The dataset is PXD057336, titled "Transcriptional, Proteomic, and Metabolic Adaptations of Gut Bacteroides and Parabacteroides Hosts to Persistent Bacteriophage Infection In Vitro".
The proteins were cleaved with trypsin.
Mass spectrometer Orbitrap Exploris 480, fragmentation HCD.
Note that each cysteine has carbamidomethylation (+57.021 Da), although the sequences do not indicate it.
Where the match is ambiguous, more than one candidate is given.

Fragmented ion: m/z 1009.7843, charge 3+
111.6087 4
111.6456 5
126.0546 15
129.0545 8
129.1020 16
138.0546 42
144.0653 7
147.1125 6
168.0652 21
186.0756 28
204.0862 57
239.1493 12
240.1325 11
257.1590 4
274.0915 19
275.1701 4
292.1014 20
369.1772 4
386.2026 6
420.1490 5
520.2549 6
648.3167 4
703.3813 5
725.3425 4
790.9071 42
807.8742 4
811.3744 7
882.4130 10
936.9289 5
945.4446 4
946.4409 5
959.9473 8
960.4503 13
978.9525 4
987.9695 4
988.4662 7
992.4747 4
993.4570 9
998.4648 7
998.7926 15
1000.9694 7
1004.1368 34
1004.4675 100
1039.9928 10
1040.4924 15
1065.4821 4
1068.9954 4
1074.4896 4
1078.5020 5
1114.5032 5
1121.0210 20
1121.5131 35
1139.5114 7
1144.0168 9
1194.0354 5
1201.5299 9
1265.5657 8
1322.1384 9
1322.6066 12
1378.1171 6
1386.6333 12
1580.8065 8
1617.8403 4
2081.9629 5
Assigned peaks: 147.1125 = y_1 +K; 275.1701 = y_2 +Q; 520.2549 = y_4 +NM; 648.3167 = y_5 +Q; 811.3744 = y_6 +Y; 882.4130 = y_7 +A; 1139.5114 = y_9 +QE; 978.9525 = y_15++; 1078.5020 = y_17++ +AQ; 240.1325 = b_2 +(pyro)-QK; 369.1772 = b_3 +E; 725.3425 = b_6 +LQD; 129.1020 = y_1-H2O; 257.1590 = y_2-H2O; 993.4570 = y_8-H2O; 1121.5131 = y_9-H2O
Ranked matches:
- (pyro)-QKELQDM(ox)AQRQEEFQQEAYQNMQK - 90%
Molecular formula: C126H195N37O46S2 | Calculated mass: 3026.3498 Da | Bond coverage: 12 of 23 | Order not fixed by the main ion series: Q1-K2, L4-D6, A8-Q9, R10-Q15, Q16-E17, N21-M22